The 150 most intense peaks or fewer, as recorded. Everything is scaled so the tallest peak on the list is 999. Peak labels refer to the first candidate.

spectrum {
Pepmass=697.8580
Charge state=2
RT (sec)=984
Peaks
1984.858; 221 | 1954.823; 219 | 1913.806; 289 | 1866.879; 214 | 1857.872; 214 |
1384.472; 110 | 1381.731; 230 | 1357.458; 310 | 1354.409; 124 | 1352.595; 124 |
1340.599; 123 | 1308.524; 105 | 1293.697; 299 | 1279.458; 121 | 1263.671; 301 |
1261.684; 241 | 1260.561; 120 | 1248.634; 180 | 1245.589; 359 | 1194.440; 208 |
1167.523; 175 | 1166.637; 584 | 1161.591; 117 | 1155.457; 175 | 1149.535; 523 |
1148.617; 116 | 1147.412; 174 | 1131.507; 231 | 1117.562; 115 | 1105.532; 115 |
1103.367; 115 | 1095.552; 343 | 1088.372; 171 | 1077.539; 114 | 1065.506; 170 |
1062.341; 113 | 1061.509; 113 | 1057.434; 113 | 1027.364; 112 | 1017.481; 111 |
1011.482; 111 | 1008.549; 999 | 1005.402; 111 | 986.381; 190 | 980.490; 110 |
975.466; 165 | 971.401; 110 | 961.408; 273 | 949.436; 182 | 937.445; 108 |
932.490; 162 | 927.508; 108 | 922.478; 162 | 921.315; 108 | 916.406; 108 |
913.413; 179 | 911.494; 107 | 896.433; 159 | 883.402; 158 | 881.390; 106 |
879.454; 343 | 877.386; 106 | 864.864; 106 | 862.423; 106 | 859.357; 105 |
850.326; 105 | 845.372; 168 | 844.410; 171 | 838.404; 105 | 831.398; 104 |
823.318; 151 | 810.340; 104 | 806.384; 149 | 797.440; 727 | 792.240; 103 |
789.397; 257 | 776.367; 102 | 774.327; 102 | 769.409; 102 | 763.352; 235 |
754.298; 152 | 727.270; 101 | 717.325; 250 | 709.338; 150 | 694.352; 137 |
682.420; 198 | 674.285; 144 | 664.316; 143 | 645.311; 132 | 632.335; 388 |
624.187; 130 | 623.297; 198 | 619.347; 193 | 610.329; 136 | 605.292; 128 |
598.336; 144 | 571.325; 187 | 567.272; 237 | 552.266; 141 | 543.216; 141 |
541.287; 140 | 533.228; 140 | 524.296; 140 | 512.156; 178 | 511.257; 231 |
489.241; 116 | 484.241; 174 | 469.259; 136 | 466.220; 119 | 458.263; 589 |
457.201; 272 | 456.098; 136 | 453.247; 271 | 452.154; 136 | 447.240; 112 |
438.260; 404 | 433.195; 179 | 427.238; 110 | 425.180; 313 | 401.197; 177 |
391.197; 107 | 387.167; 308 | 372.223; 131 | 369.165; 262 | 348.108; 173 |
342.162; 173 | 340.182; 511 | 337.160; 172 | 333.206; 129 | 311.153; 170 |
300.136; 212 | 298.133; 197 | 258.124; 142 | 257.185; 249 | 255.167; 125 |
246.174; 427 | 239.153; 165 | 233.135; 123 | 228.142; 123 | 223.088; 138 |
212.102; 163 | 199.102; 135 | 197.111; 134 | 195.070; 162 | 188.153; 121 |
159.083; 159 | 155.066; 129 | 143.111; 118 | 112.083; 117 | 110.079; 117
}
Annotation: 246.174 = y2; 458.263 = y4; 571.325 = y5; 797.440 = y7; 911.494 = y8; 1008.549 = y9; 1095.552 = y10; 1166.637 = y11; 1263.671 = y12; 632.335 = y12++; 300.136 = b3; 387.167 = b4; 484.241 = b5; 937.445 = b9; 1149.535 = b11; 1248.634 = b12; 447.240 = y8-H2O++; 1077.539 = y10-H2O; 1148.617 = y11-H2O; 369.165 = b4-H2O; 466.220 = b5-H2O; 806.384 = b8-H2O; 1017.481 = b10-NH3; 1131.507 = b11-H2O; 552.266 = int(PELPD)
Shortlist:
* MPASPNPELPDVK (high)
Precursor error: +7.4 ppm
Backbone bonds with an ion: 10 of 12
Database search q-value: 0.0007
From protein: Vitamin D-binding protein (GC, Q3MHN5)
Species: Bos taurus

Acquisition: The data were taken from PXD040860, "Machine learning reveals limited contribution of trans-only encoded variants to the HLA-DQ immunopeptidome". The sample originates from Homo sapiens. HLA-DQ affinity purification with SPVL3 antibody from cell pellets, acid elution, offline C18 RP-HPLC fractionation at pH 2 (2-min fractions), with iRT peptides added; nanoLC C18 gradient, TripleTOF 5600, positive mode IDA with CID. These peptides were analyzed without prior protease digestion. Acquired on TripleTOF 5600.